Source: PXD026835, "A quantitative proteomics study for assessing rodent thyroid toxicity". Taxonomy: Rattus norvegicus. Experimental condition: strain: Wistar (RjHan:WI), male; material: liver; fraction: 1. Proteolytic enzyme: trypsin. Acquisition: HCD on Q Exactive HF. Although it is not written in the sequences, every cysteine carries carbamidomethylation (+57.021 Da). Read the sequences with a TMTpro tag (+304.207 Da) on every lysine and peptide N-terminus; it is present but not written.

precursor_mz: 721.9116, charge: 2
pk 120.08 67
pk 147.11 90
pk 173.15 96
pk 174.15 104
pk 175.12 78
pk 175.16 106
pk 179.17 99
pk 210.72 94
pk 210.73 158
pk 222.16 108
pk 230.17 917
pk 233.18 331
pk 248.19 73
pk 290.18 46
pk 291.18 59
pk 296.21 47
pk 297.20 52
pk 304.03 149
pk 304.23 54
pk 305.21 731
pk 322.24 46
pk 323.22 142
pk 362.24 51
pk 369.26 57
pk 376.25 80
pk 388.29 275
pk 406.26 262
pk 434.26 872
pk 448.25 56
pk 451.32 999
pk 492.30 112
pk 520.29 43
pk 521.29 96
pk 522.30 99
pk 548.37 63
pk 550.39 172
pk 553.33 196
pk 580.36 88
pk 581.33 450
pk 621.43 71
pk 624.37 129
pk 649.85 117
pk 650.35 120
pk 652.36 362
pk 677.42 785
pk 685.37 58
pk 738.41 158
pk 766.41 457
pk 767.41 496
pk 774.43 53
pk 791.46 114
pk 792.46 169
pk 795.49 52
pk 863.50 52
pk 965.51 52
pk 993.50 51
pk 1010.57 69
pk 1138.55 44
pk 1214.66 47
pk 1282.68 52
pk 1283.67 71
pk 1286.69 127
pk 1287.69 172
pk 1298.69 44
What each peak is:
* 451.32 = y1 +K
* 580.36 = y2 +E
* 677.42 = y3 +P
* 791.46 = y4 +N
* 434.26 = b1 +E
* 581.33 = b2 +F
* 652.36 = b3 +A
* 766.41 = b4 +N
* 774.43 = y4-NH3
* 406.26 = a1
* 553.33 = a2
* 624.37 = a3
* 738.41 = a4
* 120.08 = immonium F
* 305.21 = cleaved tag
Top hit: EFANPEK - very strong
Mods: only the fixed ones
Elemental formula: C53[13C]14H105N11[15N]4O19
Matched intensity: 50%
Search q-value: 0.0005